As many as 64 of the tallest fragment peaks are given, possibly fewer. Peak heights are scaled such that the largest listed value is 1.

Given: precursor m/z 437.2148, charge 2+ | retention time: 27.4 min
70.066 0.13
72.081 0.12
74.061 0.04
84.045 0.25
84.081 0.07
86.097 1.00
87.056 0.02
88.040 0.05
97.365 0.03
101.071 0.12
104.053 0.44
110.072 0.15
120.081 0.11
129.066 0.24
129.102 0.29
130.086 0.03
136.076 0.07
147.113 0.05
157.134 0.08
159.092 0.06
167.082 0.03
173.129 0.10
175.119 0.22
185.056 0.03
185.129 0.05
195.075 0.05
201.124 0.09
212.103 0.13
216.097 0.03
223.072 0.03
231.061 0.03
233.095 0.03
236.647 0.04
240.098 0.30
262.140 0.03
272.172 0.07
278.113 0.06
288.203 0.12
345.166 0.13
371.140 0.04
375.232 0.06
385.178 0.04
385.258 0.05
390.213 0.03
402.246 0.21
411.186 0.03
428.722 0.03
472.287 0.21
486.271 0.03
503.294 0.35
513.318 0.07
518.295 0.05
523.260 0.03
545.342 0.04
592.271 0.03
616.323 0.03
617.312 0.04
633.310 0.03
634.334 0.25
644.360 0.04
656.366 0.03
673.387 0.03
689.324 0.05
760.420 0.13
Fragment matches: T immonium 74.061 | a_1 84.045 | L/I immonium 86.097 | N immonium 87.056 | Q immonium 101.071 | M immonium 104.053 | y_1 175.119 | a_2 212.103 | int TN 216.097 | b_2-NH3 223.072 | int MT 233.095 | b_2 240.098 | y_2 288.203 | b_3 371.140 | y_3 402.246 | y_4-NH3 486.271 | y_4 503.294 | y_5-H2O 616.323 | y_5-NH3 617.312 | y_5 634.334
Matches: {"[-17.0265]-QQMTNLR": "99%"}
Chemical formula: C35H60N12O12S; Precursor mass error: -2.7 ppm; Matched intensity: 54%; From protein: Large ribosomal subunit protein uL13 (rplM, A1B6A9); Location: 118-124; Organism: Paracoccus denitrificans; Observed mass: 872.415 Da

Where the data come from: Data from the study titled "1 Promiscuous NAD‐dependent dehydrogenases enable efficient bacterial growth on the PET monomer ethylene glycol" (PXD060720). Sampled organism(s): Paracoccus denitrificans SD1. The digestion used trypsin. Instrument and fragmentation method: Orbitrap Exploris 480, HCD.